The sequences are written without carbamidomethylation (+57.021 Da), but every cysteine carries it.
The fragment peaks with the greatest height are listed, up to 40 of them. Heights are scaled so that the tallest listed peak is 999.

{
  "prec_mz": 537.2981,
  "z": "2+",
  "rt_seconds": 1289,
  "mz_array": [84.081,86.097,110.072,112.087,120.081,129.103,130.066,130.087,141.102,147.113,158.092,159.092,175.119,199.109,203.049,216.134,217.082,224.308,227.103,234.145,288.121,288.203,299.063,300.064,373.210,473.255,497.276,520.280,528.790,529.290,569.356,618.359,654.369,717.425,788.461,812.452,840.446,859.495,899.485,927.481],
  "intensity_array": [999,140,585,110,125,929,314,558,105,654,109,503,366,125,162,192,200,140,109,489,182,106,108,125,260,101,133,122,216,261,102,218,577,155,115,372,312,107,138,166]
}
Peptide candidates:
1) RLQQAGWSK, 90%
Theoretical neutral mass: 1072.5778 Da
Mass error: +3.6 ppm
Taxon: Streptomyces peucetius
Order taken from the database: R1-G6
Explained peaks: [(84.08, "immonium K-NH3"), (129.10, "y1-H2O"), (147.11, "y1"), (654.37, "b6"), (130.09, "y1-NH3"), (159.09, "immonium W"), (234.15, "y2"), (812.45, "a7"), (840.45, "b7"), (216.13, "y2-H2O"), (927.48, "b8"), (86.10, "immonium L/I"), (899.49, "a8"), (112.09, "immonium R-NH3")]

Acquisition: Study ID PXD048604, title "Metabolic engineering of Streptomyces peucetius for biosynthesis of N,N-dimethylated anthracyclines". Species sampled: Streptomyces peucetius subsp. caesius. Digest: trypsin. Acquisition details: instrument Q Exactive HF, fragmentation HCD.